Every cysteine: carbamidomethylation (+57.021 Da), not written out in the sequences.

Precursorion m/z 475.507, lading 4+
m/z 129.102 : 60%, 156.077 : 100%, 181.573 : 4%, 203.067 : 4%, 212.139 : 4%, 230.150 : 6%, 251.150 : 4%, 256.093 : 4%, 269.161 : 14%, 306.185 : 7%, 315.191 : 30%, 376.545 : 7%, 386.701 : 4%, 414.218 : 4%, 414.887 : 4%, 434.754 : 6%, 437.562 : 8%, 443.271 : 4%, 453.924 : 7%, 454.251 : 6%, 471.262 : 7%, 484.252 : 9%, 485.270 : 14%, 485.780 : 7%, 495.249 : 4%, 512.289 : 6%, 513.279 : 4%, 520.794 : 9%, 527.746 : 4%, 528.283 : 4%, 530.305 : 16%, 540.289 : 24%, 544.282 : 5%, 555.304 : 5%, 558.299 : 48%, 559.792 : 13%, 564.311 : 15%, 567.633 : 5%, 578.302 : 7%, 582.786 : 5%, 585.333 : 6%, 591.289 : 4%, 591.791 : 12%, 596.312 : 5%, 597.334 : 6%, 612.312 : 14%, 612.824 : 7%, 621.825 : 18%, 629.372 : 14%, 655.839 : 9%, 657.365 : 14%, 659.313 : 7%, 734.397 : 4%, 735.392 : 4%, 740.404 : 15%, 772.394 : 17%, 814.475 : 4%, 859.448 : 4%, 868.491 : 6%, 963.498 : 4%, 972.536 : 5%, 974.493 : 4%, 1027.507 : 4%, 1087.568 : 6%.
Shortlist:
- LGRGSSVDSATKKGNTALH, secure
Mods: none | Monoisotopic mass: 1897.9970 Da | Share of listed intensity explained: 59% | Bonds covered: 11 of 18 | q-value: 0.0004 | Source protein: Ankyrin-2 (ANK2, Q01484) | Location: 84-102 | Neutral mass: 1897.999 Da | Specificity: one end was not made by the enzyme | Order not fixed by the main ion series: L1-S5, G14-A17
Labelled peaks:
m/z 129.102 : 60% (?), 156.077 : 100% (y1), 181.573 : 4% (?), 203.067 : 4% (int(DS)), 212.139 : 4% (int(TK-H2O)), 230.150 : 6% (int(TK)), 251.150 : 4% (y2-H2O), 256.093 : 4% (?), 269.161 : 14% (y2), 306.185 : 7% (?), 315.191 : 30% (?), 376.545 : 7% (y11^3+), 386.701 : 4% (b8^2+), 414.218 : 4% (?), 414.887 : 4% (y12^3+), 434.754 : 6% (y8^2+), 437.562 : 8% (?), 443.271 : 4% (a5), 453.924 : 7% (?), 454.251 : 6% (?), 471.262 : 7% (b5), 484.252 : 9% (?), 485.270 : 14% (y9^2+), 485.780 : 7% (?), 495.249 : 4% (?), 512.289 : 6% (y10-NH3^2+), 513.279 : 4% (?), 520.794 : 9% (y10^2+), 527.746 : 4% (?), 528.283 : 4% (?), 530.305 : 16% (a6), 540.289 : 24% (b6-H2O), 544.282 : 5% (b17^3+), 555.304 : 5% (y11-H2O^2+), 558.299 : 48% (b6), 559.792 : 13% (?), 564.311 : 15% (y11^2+), 567.633 : 5% (?), 578.302 : 7% (?), 582.786 : 5% (?), 585.333 : 6% (?), 591.289 : 4% (?), 591.791 : 12% (?), 596.312 : 5% (?), 597.334 : 6% (?), 612.312 : 14% (y6), 612.824 : 7% (y12-H2O^2+), 621.825 : 18% (y12^2+), 629.372 : 14% (a7), 655.839 : 9% (?), 657.365 : 14% (b7), 659.313 : 7% (?), 734.397 : 4% (?), 735.392 : 4% (?), 740.404 : 15% (y7), 772.394 : 17% (b8), 814.475 : 4% (?), 859.448 : 4% (?), 868.491 : 6% (y8), 963.498 : 4% (?), 972.536 : 5% (?), 974.493 : 4% (?), 1027.507 : 4% (?), 1087.568 : 6% (?).

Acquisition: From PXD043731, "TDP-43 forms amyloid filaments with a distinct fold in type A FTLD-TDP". Derived from Homo sapiens. Sarkosyl-insoluble, pronase-treated TDP-43 filaments dissolved in HFIP, reduced, alkylated, chymotrypsin-digested, STAGE-tip fractionated; nanoLC C18 (HSS T3) on Orbitrap Eclipse, DDA HCD MS2. enzyme=chymotrypsin. Fragmentation by HCD; spectra measured on Orbitrap Eclipse.